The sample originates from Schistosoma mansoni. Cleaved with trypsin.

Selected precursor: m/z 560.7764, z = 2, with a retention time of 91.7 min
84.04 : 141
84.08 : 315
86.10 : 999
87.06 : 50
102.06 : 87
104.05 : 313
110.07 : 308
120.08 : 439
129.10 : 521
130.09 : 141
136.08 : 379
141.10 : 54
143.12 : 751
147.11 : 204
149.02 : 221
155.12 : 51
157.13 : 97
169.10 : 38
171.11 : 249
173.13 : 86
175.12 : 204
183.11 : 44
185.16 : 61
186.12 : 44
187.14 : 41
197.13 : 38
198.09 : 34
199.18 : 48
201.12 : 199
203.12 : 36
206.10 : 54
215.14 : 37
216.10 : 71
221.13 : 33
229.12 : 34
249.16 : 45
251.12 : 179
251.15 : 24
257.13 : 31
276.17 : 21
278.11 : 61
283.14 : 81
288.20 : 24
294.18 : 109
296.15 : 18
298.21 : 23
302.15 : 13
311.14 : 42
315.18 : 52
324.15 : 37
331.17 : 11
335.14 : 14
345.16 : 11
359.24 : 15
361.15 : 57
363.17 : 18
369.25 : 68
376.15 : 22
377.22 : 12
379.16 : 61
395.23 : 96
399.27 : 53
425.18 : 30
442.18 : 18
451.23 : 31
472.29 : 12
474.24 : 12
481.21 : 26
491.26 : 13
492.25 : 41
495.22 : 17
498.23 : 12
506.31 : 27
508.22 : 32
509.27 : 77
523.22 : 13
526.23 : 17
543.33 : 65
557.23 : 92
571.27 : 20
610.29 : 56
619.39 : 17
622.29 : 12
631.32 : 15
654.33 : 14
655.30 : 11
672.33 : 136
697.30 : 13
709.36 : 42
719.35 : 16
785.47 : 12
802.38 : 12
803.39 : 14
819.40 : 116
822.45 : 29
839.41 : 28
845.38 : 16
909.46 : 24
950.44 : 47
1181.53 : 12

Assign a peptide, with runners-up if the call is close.
* AVMFYNTFK	0.99

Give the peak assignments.
147.11 is y1 +K; 294.18 is y2 +F; 395.23 is y3 +T; 509.27 is y4 +N; 672.33 is y5 +Y; 819.40 is y6 +F; 950.44 is y7 +M; 171.11 is b2 +AV; 302.15 is b3 +M; 129.10 is y1-H2O; 130.09 is y1-NH3; 276.17 is y2-H2O; 377.22 is y3-H2O; 491.26 is y4-H2O; 492.25 is y4-NH3; 654.33 is y5-H2O; 655.30 is y5-NH3; 802.38 is y6-NH3; 143.12 is a2; 345.16 is internal NTF-H2O; 361.15 is internal YNT-H2O; 363.17 is internal NTF; 379.16 is internal YNT; 425.18 is internal FYN; 442.18 is internal MFY; 526.23 is internal FYNT; 84.08 is Imm-K-NH3; 87.06 is Imm-N; 104.05 is Imm-M; 120.08 is Imm-F; 136.08 is Imm-Y

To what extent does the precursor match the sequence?
A theoretical m/z of 560.7784 puts the error at -3.6 ppm.

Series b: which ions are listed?
b2 and b3.

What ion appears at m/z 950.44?
At m/z 950.44 the ion is y7, which denotes the last 7 residues (MFYNTFK), charge 1+.

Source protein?
F-ATPase gamma subunit (G4LVB6), residues 178 to 186.